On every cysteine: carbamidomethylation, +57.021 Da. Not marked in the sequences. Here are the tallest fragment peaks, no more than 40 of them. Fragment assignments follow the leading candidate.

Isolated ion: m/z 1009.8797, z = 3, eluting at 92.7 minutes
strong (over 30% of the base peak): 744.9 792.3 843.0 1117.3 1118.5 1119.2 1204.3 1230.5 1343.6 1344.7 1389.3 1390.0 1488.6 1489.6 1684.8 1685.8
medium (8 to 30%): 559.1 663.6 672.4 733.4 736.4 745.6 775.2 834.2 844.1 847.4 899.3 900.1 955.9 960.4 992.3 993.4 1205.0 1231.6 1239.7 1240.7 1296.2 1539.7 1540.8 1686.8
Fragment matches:
559.1,b_11++
672.4,b_13++
733.4,y_8
736.4,y_15-NH3++ or y_15-H2O++
744.9,y_15++
775.2,b_8-NH3
792.3,b_8
843.0,y_17++
847.4,y_9
899.3,y_18++
955.9,y_19++
960.4,y_10
1118.5,y_22++
1204.3,y_24++
1230.5,b_12
1231.6,b_12 iso1
1239.7,y_25++ or b_25-H2O++
1296.2,y_26++
1343.6,b_13
1344.7,b_13 iso1
1389.3,y_28++
1488.6,y_15
1489.6,y_15 iso1
1539.7,b_15
1540.8,b_15 iso1
1684.8,y_17
1685.8,y_17 iso1
Likeliest peptide: HIADLAGNPEVILPVPAFNVINGGSHAGNK[Label:13C(6)]
How sure: fairly high, 90%
Elemental formula: C129[13C]6H213N39O40
Share of listed intensity explained: 78%
Cleavages seen: 11 of 29
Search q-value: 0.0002

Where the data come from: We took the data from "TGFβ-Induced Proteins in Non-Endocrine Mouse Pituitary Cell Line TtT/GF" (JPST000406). Material from Mus musculus was analysed. Sample details: strain: TtT/GF; material: cultured cells; silac mix: vehicle (light) and SB431542 TGFβ receptor I inhibitor (heavy); fraction: fraction 10. Digestion was done with trypsin. MS instrument: LTQ Orbitrap. The fragment scans are low resolution (about ±0.5 m/z).